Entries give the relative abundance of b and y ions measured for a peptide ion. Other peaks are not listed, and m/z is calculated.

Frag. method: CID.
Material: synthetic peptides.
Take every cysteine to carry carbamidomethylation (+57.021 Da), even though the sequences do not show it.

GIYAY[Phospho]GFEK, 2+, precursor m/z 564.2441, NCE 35
```text
peak 171.113 I=2.0 "b2"
peak 334.176 I=10.0 "b3"
peak 405.213 I=6.0 "b4"
peak 479.191 I=100.0 "y7++"
peak 480.245 I=8.0 "y4"
peak 648.243 I=6.0 "b5"
peak 723.275 I=17.0 "y5"
peak 794.312 I=25.0 "y6"
peak 957.375 I=32.0 "y7"
peak 981.375 I=3.0 "b8"
```

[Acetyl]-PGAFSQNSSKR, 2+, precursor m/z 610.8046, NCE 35
```text
peak 175.119 I=4.0 "y1"
peak 197.092 I=48.0 "b2"
peak 268.129 I=66.0 "b3"
peak 303.214 I=4.0 "y2"
peak 390.246 I=9.0 "y3"
peak 403.709 I=9.0 "y7++"
peak 415.198 I=17.0 "b4"
peak 477.278 I=49.0 "y4"
peak 502.230 I=5.0 "b5"
peak 512.762 I=26.0 "y9++"
peak 591.321 I=28.0 "y5"
peak 719.379 I=23.0 "y6"
peak 744.331 I=5.0 "b7"
peak 806.411 I=100.0 "y7"
peak 831.363 I=4.0 "b8"
peak 918.395 I=2.0 "b9"
peak 953.480 I=69.0 "y8"
peak 1024.517 I=4.0 "y9"
peak 1046.490 I=1.0 "b10"
peak 1081.538 I=18.0 "y10"
```

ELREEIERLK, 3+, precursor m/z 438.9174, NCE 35
```text
peak 147.113 I=12.5 "y1"
peak 329.716 I=100.0 "y5++"
peak 394.237 I=25.0 "y6++"
peak 416.298 I=37.5 "y3"
peak 528.278 I=50.0 "b4"
peak 536.809 I=25.0 "y8++"
peak 545.341 I=62.5 "y4"
peak 584.820 I=75.0 "b9++"
peak 593.351 I=25.0 "y9++"
peak 657.320 I=37.5 "b5"
peak 658.425 I=25.0 "y5"
```

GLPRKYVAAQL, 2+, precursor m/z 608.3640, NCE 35
```text
peak 171.113 I=3.3 "b2"
peak 260.160 I=22.0 "y2"
peak 268.166 I=1.1 "b3"
peak 331.198 I=8.8 "y3"
peak 358.216 I=5.5 "b6++"
peak 402.235 I=9.9 "y4"
peak 407.750 I=2.2 "b7++"
peak 424.267 I=9.9 "b4"
peak 443.269 I=6.6 "b8++"
peak 478.787 I=24.2 "b9++"
peak 501.303 I=7.7 "y5"
peak 523.311 I=81.3 "y9++"
peak 542.817 I=100.0 "b10++"
peak 552.362 I=98.9 "b5"
peak 579.853 I=7.7 "y10++"
peak 664.366 I=6.6 "y6"
peak 715.425 I=31.9 "b6"
peak 792.461 I=5.5 "y7"
peak 814.493 I=91.2 "b7"
peak 885.531 I=61.5 "b8"
peak 948.562 I=1.1 "y8"
peak 956.568 I=95.6 "b9"
peak 1045.615 I=8.8 "y9"
peak 1084.626 I=2.2 "b10"
```

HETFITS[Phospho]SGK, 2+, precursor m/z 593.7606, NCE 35
```text
peak 204.134 I=11.0 "y2"
peak 267.109 I=84.0 "b2"
peak 291.166 I=2.0 "y3"
peak 314.658 I=3.0 "b5++"
peak 336.652 I=5.0 "y6++"
peak 365.182 I=5.0 "b6++"
peak 368.156 I=12.0 "b3"
peak 448.681 I=3.0 "b7++"
peak 458.165 I=10.0 "y4"
peak 492.197 I=9.0 "b8++"
peak 515.225 I=18.0 "b4"
peak 520.708 I=17.0 "b9++"
peak 525.231 I=7.0 "y9++"
peak 559.212 I=44.0 "y5"
peak 628.309 I=49.0 "b5"
peak 672.296 I=8.0 "y6"
peak 729.357 I=41.0 "b6"
peak 819.365 I=29.0 "y7"
peak 920.412 I=100.0 "y8"
peak 983.387 I=2.0 "b8"
peak 1040.408 I=21.0 "b9"
peak 1049.455 I=21.0 "y9"
```

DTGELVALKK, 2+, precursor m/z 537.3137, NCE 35
```text
peak 217.082 I=6.0 "b2"
peak 274.103 I=2.0 "b3"
peak 275.208 I=6.0 "y2"
peak 336.244 I=1.0 "y6++"
peak 388.292 I=6.0 "y3"
peak 400.766 I=4.0 "y7++"
peak 403.146 I=8.0 "b4"
peak 429.276 I=30.0 "y8++"
peak 459.329 I=26.0 "y4"
peak 479.800 I=100.0 "y9++"
peak 516.230 I=9.0 "b5"
peak 558.397 I=25.0 "y5"
peak 615.298 I=7.0 "b6"
peak 671.481 I=33.0 "y6"
peak 686.336 I=7.0 "b7"
peak 799.420 I=11.0 "b8"
peak 800.524 I=11.0 "y7"
peak 857.545 I=35.0 "y8"
peak 927.515 I=3.0 "b9"
```

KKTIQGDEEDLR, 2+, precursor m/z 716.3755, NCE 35
```text
peak 257.197 I=5.0 "b2"
peak 288.203 I=80.0 "y2"
peak 358.245 I=1.0 "b3"
peak 403.230 I=4.0 "y3"
peak 471.329 I=4.0 "b4"
peak 481.215 I=2.0 "y8++"
peak 532.273 I=4.0 "y4"
peak 599.388 I=7.0 "b5"
peak 629.320 I=2.0 "b11++"
peak 652.328 I=57.0 "y11++"
peak 656.409 I=2.0 "b6"
peak 661.315 I=16.0 "y5"
peak 771.436 I=13.0 "b7"
peak 776.342 I=3.0 "y6"
peak 833.364 I=21.0 "y7"
peak 900.479 I=4.0 "b8"
peak 961.422 I=14.0 "y8"
peak 1029.521 I=5.0 "b9"
peak 1074.506 I=13.0 "y9"
peak 1144.548 I=100.0 "b10"
peak 1175.554 I=32.0 "y10"
peak 1257.632 I=3.0 "b11"
peak 1303.649 I=2.0 "y11"
```

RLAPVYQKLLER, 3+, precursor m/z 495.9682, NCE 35
```text
peak 175.119 I=8.0 "y1"
peak 219.645 I=2.0 "b4++"
peak 265.668 I=2.0 "y4++"
peak 269.179 I=2.0 "b5++"
peak 270.192 I=2.0 "b2"
peak 304.162 I=9.0 "y2"
peak 329.716 I=11.0 "y5++"
peak 341.230 I=19.0 "b3"
peak 350.711 I=4.0 "b6++"
peak 393.745 I=4.0 "y6++"
peak 414.740 I=5.0 "b7++"
peak 417.246 I=46.0 "y3"
peak 438.282 I=24.0 "b4"
peak 475.277 I=25.0 "y7++"
peak 478.787 I=7.0 "b8++"
peak 530.330 I=100.0 "y4"
peak 535.329 I=26.0 "b9++"
peak 537.351 I=99.0 "b5"
peak 573.338 I=7.0 "y9++"
peak 591.872 I=7.0 "b10++"
peak 608.856 I=9.0 "y10++"
peak 656.393 I=8.0 "b11++"
peak 658.425 I=62.0 "y5"
peak 665.398 I=20.0 "y11++"
peak 700.414 I=46.0 "b6"
peak 786.483 I=16.0 "y6"
peak 828.473 I=45.0 "b7"
peak 949.547 I=6.0 "y7"
peak 956.568 I=5.0 "b8"
```

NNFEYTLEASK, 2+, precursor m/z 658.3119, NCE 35
```text
peak 229.093 I=29.0 "b2"
peak 234.145 I=8.0 "y2"
peak 305.182 I=14.0 "y3"
peak 376.162 I=46.0 "b3"
peak 434.225 I=28.0 "y4"
peak 470.735 I=5.0 "y8++"
peak 505.204 I=31.0 "b4"
peak 544.269 I=7.0 "y9++"
peak 547.309 I=19.0 "y5"
peak 601.290 I=13.0 "y10++"
peak 648.356 I=40.0 "y6"
peak 668.267 I=4.0 "b5"
peak 769.315 I=5.0 "b6"
peak 811.420 I=79.0 "y7"
peak 882.399 I=6.0 "b7"
peak 940.462 I=100.0 "y8"
peak 1011.442 I=10.0 "b8"
peak 1082.479 I=7.0 "b9"
peak 1087.531 I=93.0 "y9"
peak 1169.511 I=8.0 "b10"
```

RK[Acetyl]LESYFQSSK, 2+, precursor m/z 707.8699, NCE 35
```text
peak 234.145 I=10.0 "y2"
peak 321.177 I=34.0 "y3"
peak 327.214 I=3.0 "b2"
peak 328.690 I=1.0 "b5++"
peak 380.187 I=1.0 "y6++"
peak 410.222 I=2.0 "b6++"
peak 440.298 I=7.0 "b3"
peak 449.235 I=9.0 "y4"
peak 483.756 I=12.0 "b7++"
peak 488.225 I=2.0 "y8++"
peak 547.785 I=3.0 "b8++"
peak 569.341 I=44.0 "b4"
peak 591.301 I=6.0 "b9++"
peak 596.304 I=21.0 "y5"
peak 629.819 I=2.0 "y10++"
peak 634.817 I=2.0 "b10++"
peak 656.373 I=16.0 "b5"
peak 759.367 I=9.0 "y6"
peak 819.436 I=88.0 "b6"
peak 846.399 I=27.0 "y7"
peak 966.504 I=99.0 "b7"
peak 975.442 I=6.0 "y8"
peak 1088.526 I=5.0 "y9"
peak 1094.563 I=100.0 "b8"
peak 1181.595 I=47.0 "b9"
peak 1258.631 I=8.0 "y10"
peak 1268.627 I=39.0 "b10"
```

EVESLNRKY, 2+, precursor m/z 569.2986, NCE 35
```text
peak 182.081 I=12.4 "y1"
peak 229.118 I=4.1 "b2"
peak 310.176 I=4.1 "y2"
peak 358.161 I=3.1 "b3"
peak 390.722 I=14.4 "y6++"
peak 445.193 I=2.1 "b4"
peak 455.243 I=24.7 "y7++"
peak 466.277 I=5.2 "y3"
peak 478.762 I=100.0 "b8++"
peak 504.777 I=22.7 "y8++"
peak 580.320 I=14.4 "y4"
peak 693.404 I=10.3 "y5"
peak 780.436 I=22.7 "y6"
peak 828.421 I=5.2 "b7"
peak 909.479 I=18.6 "y7"
peak 956.516 I=15.5 "b8"
```

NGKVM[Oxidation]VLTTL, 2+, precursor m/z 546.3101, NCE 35
```text
peak 233.150 I=55.3 "y2"
peak 300.167 I=7.9 "b3"
peak 334.197 I=42.1 "y3"
peak 379.715 I=7.9 "b7++"
peak 399.235 I=10.5 "b4"
peak 430.239 I=29.0 "b8++"
peak 447.281 I=31.6 "y4"
peak 480.763 I=52.6 "b9++"
peak 489.289 I=7.9 "y9++"
peak 645.339 I=55.3 "b6"
peak 693.385 I=7.9 "y6"
peak 758.423 I=100.0 "b7"
peak 792.454 I=10.5 "y7"
peak 859.471 I=81.6 "b8"
peak 960.518 I=10.5 "b9"
```

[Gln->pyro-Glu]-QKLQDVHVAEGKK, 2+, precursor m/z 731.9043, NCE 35
```text
peak 240.134 I=5.0 "b2"
peak 275.208 I=2.0 "y2"
peak 332.229 I=21.0 "y3"
peak 353.218 I=11.0 "b3"
peak 384.722 I=3.0 "y7++"
peak 416.719 I=1.0 "b7++"
peak 434.256 I=1.0 "y8++"
peak 461.272 I=12.0 "y4"
peak 466.253 I=7.0 "b8++"
peak 481.277 I=11.0 "b4"
peak 491.769 I=2.0 "y9++"
peak 532.309 I=59.0 "y5"
peak 555.799 I=7.0 "y10++"
peak 566.293 I=5.0 "b10++"
peak 594.804 I=4.0 "b11++"
peak 596.304 I=51.0 "b5"
peak 612.341 I=33.0 "y11++"
peak 631.377 I=38.0 "y6"
peak 658.852 I=44.0 "b12++"
peak 676.388 I=3.0 "y12++"
peak 695.372 I=35.0 "b6"
peak 768.436 I=100.0 "y7"
peak 832.431 I=37.0 "b7"
peak 867.505 I=73.0 "y8"
peak 931.500 I=70.0 "b8"
peak 982.532 I=58.0 "y9"
peak 1002.537 I=26.0 "b9"
peak 1110.590 I=15.0 "y10"
peak 1131.579 I=60.0 "b10"
peak 1188.601 I=22.0 "b11"
peak 1223.674 I=6.0 "y11"
peak 1316.696 I=22.0 "b12"
```